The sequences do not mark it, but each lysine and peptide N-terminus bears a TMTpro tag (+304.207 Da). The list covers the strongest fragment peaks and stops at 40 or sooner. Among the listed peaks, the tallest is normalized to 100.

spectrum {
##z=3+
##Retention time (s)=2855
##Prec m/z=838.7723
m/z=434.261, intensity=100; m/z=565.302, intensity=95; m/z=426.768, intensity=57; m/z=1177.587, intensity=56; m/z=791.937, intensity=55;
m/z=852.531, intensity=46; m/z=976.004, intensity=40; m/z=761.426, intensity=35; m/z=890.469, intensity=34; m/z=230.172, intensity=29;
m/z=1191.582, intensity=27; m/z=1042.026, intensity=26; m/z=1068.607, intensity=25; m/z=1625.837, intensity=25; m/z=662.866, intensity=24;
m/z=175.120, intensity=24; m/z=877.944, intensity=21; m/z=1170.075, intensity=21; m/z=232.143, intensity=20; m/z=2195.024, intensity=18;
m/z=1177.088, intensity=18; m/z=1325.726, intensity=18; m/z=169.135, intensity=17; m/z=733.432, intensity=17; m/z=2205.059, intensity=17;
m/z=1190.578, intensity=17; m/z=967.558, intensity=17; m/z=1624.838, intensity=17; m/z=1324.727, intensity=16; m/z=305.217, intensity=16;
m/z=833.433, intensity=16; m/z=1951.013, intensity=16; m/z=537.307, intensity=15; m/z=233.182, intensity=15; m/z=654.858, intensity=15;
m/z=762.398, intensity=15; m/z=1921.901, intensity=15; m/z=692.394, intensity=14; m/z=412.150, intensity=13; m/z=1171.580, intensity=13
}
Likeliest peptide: EMPVEGQDQQTDSTKGR
ID confidence: very strong, 99%
Modifications: only the fixed ones; Elemental formula: C91[13C]14H174N26[15N]4O38S; Calculated mass: 2513.2677 Da; Error: +10.9 ppm; Measured neutral mass: 2513.295 Da
Identified fragments: 175.120 y1, 232.143 y2, 305.217 tag ion, 426.768 y5(2+), 434.261 b1, 537.307 a2, 565.302 b2, 662.866 y9(2+), 733.432 a4, 761.426 b4, 852.531 y5, 890.469 b5, 967.558 y6, 1068.607 y7, 1190.578 b8, 1324.727 y9, 1325.726 y9 iso1, 1624.838 y12, 1625.837 y12 iso1

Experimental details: Sample from Mus musculus. Tissue fractions separated on short gels, in-gel trypsin digestion, TMT 18-plex labelling, pooling, basic pH RP offline fractionation, then nano C18 RP LC-MS/MS (90 min) on Orbitrap Exploris 480 in data-dependent HCD mode. Conditions of this sample: run type: fraction series; material: cerebellum; fraction: 42. Digestion was done with trypsin. For these measurements the instrument was Orbitrap Exploris 480 and fragmentation was done by HCD.